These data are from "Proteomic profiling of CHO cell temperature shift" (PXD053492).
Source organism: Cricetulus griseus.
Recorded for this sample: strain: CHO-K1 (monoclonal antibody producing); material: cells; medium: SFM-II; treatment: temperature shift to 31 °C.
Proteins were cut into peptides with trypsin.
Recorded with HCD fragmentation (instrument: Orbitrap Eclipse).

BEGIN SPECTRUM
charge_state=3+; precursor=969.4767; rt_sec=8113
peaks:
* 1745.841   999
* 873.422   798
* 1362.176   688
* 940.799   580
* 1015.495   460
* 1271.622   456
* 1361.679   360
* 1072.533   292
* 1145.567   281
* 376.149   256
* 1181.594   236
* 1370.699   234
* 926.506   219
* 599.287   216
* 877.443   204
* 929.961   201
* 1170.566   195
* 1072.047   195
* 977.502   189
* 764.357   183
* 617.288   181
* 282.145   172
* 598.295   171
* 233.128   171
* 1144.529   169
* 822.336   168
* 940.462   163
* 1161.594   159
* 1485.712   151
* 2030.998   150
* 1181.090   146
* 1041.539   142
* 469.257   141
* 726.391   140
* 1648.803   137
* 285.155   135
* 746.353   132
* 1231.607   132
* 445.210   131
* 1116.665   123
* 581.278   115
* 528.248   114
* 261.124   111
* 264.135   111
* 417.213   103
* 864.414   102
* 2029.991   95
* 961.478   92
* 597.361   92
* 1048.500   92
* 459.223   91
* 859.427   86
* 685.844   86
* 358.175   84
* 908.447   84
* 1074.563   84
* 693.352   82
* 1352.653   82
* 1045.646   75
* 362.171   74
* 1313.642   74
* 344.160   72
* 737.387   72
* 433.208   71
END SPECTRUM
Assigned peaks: internal-PY-CO = 233.128, internal-PY = 261.124, b3-H2O+ = 264.135, b3+ = 282.145, internal-LGN = 285.155, internal-PYT-H2O = 344.160, internal-PPY = 358.175, internal-PYT = 362.171, internal-PYD = 376.149, a4+ = 417.213, internal-PYTA = 433.208, b4+ = 445.210, internal-PPYT = 459.223, y3+ = 469.257, b5-H2O+ = 528.248, y4-NH3+ = 581.278, y4+ = 598.295, b6-H2O+ = 599.287, b6+ = 617.288, y11++ = 685.844, y5+ = 726.391, b7-H2O+ = 746.353, b7+ = 764.357, b8-H2O+ = 859.427, y14-H2O++ = 864.414, y14++ = 873.422, b8+ = 877.443, y7+ = 926.506, y15++ = 929.961, y24+++ = 940.462, y17++ = 1015.495, y8+ = 1041.539, b10+ = 1048.500, y18++ = 1072.047, y19++ = 1145.567, b11+ = 1161.594, y9+ = 1170.566, y20++ = 1181.090, y20++ isotope = 1181.594, y21++ = 1231.607, y10+ = 1271.622, y23-H2O++ = 1352.653, y23++ = 1361.679, y23++ isotope = 1362.176, y11+ = 1370.699, y12+ = 1485.712, y13+ = 1648.803, y14+ = 1745.841, y17+ = 2029.991, y17+ isotope = 2030.998
Suggested sequence: SPPYTAFLGNLPYDVTEDSIKEFFR, probability 99%
Formula: C136H196N30O41
Calculated monoisotopic mass: 2905.4174 Da
Share of listed intensity explained: 82%
Backbone bonds with an ion: 20 of 24
From protein: Eukaryotic translation initiation factor 4B (Eif4b, G3IH96)
Order taken from the database: G9-N10, S19-I20, F23-R25